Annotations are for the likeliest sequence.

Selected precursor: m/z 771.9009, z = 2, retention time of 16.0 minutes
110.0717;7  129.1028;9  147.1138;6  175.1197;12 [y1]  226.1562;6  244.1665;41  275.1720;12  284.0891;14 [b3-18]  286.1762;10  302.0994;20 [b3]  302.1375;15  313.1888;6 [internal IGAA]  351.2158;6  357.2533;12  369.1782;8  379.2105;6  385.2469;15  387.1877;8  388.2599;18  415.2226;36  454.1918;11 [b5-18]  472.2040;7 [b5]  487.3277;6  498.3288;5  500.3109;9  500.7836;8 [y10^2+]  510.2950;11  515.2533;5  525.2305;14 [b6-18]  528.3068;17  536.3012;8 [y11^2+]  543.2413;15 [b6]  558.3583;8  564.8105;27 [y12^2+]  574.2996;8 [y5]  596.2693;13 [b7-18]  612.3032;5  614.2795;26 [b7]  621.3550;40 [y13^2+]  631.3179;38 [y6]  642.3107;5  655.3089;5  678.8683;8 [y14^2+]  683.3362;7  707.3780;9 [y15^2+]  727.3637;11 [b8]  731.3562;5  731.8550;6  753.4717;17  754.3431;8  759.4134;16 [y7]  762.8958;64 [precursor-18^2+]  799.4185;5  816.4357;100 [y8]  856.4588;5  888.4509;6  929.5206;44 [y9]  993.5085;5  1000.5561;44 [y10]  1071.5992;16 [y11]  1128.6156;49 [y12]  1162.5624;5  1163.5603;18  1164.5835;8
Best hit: EGDIGAAIGKGGENVR [99%]
Chemical formula: C63H107N21O24 | Calculated monoisotopic mass: 1541.7798 Da | Intensity explained: 62% | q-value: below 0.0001 | Protein's organism: Methanococcus maripaludis

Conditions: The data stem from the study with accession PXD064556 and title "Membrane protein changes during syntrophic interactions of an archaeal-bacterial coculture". The study covers Nitratidesulfovibrio vulgaris str. Hildenborough and Methanococcus maripaludis S2. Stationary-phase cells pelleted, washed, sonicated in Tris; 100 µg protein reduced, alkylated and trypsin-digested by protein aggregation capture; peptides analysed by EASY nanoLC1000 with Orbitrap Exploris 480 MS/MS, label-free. The proteins underwent trypsin digestion. Instrument: Orbitrap Exploris 480 (fragmentation by HCD).